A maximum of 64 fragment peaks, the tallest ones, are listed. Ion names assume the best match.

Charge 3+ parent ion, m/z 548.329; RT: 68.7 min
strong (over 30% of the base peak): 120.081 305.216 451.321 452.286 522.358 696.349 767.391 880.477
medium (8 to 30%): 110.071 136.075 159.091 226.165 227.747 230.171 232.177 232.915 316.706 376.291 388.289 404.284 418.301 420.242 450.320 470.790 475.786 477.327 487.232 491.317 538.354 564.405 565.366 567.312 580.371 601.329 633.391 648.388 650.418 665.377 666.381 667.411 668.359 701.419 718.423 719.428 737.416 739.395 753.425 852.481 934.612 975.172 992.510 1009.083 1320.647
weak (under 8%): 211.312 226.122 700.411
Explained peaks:
120.081,imm F
226.165,y1^2
305.216,cleaved tag
420.242,b1
451.321,y1
522.358,y2
567.312,b2
633.391,y3-NH3
650.418,y3
668.359,a3
696.349,b3
739.395,a4
767.391,b4
852.481,a5
880.477,b5
Peptide matches: {"[+304.2071]-DFEAIIQAK[+304.2071]": 0.99}
Mods: a TMTpro tag on the N-terminus and a TMTpro tag on K9
Elemental formula: C63[13C]14H125N13[15N]4O21
Theoretical neutral mass: 1641.9587 Da
Intensity explained: 47%
Bond coverage: 8 of 8
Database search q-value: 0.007
Taxon: Homo sapiens
Precursor neutral mass: 1641.965 Da

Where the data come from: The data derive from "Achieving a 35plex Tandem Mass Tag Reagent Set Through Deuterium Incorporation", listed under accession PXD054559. The sample derives from Homo sapiens. Sample conditions: material: cells. Enzyme used for proteolysis: trypsin. Fragmentation used: HCD.